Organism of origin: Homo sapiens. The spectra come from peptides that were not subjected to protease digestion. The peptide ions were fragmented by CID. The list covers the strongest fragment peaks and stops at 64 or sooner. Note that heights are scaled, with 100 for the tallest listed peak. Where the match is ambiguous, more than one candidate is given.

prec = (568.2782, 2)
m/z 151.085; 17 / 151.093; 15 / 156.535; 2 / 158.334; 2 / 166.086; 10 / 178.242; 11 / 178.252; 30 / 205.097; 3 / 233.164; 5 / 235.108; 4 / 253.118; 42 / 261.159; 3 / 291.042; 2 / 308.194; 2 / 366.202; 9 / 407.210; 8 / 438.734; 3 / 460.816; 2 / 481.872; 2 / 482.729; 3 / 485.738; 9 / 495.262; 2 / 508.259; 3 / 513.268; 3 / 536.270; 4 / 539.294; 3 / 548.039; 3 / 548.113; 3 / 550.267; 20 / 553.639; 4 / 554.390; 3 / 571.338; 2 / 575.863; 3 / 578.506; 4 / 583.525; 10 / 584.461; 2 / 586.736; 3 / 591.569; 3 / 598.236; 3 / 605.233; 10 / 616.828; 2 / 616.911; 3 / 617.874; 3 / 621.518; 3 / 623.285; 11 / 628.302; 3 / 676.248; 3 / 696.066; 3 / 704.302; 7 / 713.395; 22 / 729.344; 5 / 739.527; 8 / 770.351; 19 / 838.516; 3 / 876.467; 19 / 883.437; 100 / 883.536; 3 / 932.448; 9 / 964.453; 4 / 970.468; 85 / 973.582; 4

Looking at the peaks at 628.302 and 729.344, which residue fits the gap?
Spacing 101.042 -> threonine (T), residue mass 101.048.

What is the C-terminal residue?
F (phenylalanine).

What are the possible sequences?
KMFTDFLSF - 99%

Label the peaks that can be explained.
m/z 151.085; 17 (none) / 151.093; 15 (none) / 156.535; 2 (none) / 158.334; 2 (none) / 166.086; 10 (y1) / 178.242; 11 (none) / 178.252; 30 (none) / 205.097; 3 (none) / 233.164; 5 (int(FL-CO)) / 235.108; 4 (y2-H2O) / 253.118; 42 (y2) / 261.159; 3 (int(FL)) / 291.042; 2 (none) / 308.194; 2 (none) / 366.202; 9 (y3) / 407.210; 8 (b3) / 438.734; 3 (none) / 460.816; 2 (none) / 481.872; 2 (none) / 482.729; 3 (none) / 485.738; 9 (b8^2) / 495.262; 2 (y4-H2O) / 508.259; 3 (b4) / 513.268; 3 (y4) / 536.270; 4 (none) / 539.294; 3 (none) / 548.039; 3 (none) / 548.113; 3 (none) / 550.267; 20 (none) / 553.639; 4 (none) / 554.390; 3 (none) / 571.338; 2 (none) / 575.863; 3 (none) / 578.506; 4 (none) / 583.525; 10 (none) / 584.461; 2 (none) / 586.736; 3 (none) / 591.569; 3 (none) / 598.236; 3 (none) / 605.233; 10 (none) / 616.828; 2 (none) / 616.911; 3 (none) / 617.874; 3 (none) / 621.518; 3 (none) / 623.285; 11 (b5) / 628.302; 3 (y5) / 676.248; 3 (none) / 696.066; 3 (none) / 704.302; 7 (none) / 713.395; 22 (none) / 729.344; 5 (y6) / 739.527; 8 (none) / 770.351; 19 (b6) / 838.516; 3 (none) / 876.467; 19 (none) / 883.437; 100 (b7) / 883.536; 3 (none) / 932.448; 9 (none) / 964.453; 4 (none) / 970.468; 85 (b8) / 973.582; 4 (none)

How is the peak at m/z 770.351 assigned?
Assignment for m/z 770.351: b6, i.e. the first 6 residues (KMFTDF), charge 1+.